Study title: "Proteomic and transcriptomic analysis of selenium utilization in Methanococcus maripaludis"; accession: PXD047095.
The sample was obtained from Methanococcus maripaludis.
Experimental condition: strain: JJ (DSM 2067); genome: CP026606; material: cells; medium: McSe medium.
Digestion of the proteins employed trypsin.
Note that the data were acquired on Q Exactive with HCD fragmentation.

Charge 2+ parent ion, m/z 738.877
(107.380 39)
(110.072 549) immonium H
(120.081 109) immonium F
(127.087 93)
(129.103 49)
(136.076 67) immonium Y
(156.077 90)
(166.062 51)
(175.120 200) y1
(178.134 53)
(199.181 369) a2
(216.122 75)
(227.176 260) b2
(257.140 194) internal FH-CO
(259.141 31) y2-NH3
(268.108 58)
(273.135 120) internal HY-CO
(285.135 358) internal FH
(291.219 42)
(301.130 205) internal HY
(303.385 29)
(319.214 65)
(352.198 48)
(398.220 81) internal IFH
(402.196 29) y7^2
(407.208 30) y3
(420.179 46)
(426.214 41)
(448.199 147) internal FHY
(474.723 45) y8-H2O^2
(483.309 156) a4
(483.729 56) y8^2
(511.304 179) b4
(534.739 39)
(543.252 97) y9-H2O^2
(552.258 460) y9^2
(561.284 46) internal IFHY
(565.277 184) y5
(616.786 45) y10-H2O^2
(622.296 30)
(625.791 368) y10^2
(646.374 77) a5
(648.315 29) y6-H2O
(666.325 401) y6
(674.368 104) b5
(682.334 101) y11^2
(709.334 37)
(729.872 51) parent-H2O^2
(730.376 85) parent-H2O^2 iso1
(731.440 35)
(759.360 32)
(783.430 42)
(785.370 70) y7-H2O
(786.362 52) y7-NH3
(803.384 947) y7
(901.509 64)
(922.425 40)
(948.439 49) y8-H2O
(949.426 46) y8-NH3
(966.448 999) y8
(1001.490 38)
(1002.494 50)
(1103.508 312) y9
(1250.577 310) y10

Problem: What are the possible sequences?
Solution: IIFHYHTGTMTR 99%

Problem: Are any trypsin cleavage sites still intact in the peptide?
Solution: Zero missed sites.

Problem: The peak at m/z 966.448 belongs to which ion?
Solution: m/z 966.448 is due to y8, that is, the last 8 residues (YHTGTMTR), charge 1+.

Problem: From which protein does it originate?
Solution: F420-dependent formate dehydrogenase 1 subunit alpha (fdhA1, Q6LXQ1), residues 569 to 580.